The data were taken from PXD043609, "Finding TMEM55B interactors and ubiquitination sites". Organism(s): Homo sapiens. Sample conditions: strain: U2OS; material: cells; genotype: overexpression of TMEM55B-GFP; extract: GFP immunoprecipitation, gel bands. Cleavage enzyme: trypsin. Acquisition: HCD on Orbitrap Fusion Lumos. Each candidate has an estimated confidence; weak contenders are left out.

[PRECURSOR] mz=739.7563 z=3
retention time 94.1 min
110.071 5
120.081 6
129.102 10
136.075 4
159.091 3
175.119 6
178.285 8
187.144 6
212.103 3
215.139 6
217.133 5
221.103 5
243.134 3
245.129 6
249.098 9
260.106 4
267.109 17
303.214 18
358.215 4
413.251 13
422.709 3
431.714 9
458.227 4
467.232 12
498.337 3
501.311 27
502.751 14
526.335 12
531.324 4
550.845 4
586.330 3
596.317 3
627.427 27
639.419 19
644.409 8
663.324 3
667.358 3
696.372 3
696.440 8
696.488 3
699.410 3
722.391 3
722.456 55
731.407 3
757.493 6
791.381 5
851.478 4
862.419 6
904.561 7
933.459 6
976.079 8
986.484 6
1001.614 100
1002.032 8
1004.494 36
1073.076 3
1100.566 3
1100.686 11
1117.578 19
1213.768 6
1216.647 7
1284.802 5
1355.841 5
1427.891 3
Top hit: EHPLWQAAAIVPFLLLDKR
Match probability: 98%
Other possibilities: none
Modifications: none | Monoisotopic mass: 2216.2470 Da | Precursor error: +0.0 ppm | Share of listed intensity explained: 65% | Bonds covered: 14 of 18 | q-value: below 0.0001 | From protein: Torsin-4A (TOR4A, Q9NXH8) | Residues: 351-369 | Measured neutral mass: 2216.247 Da | Order not shown by the fragments: E1-H2, P3-W5, L16-D17
Fragment assignments: 175.12 -> y1+, 303.21 -> y2+, 531.32 -> y4+, 644.41 -> y5+, 757.49 -> y6+, 904.56 -> y7+, 1001.61 -> y8+, 501.31 -> y8++, 1100.69 -> y9+, 550.85 -> y9++, 1213.77 -> y10+, 1284.80 -> y11+, 1355.84 -> y12+, 976.08 -> y17++, 267.11 -> b2+, 663.32 -> b5+, 791.38 -> b6+, 862.42 -> b7+, 431.71 -> b7++, 933.46 -> b8+, 467.23 -> b8++, 1004.49 -> b9+, 502.75 -> b9++, 1117.58 -> b10+, 1216.65 -> b11+, 249.10 -> b2-H2O+, 422.71 -> b7-H2O++, 458.23 -> b8-H2O++, 986.48 -> b9-H2O+, 217.13 -> internal PF-CO, 245.13 -> internal PF, 358.22 -> internal PFL, 596.32 -> internal PLWQA, 667.36 -> internal PLWQAA, 699.41 -> internal PFLLLD, 110.07 -> imm. H, 120.08 -> imm. F, 159.09 -> imm. W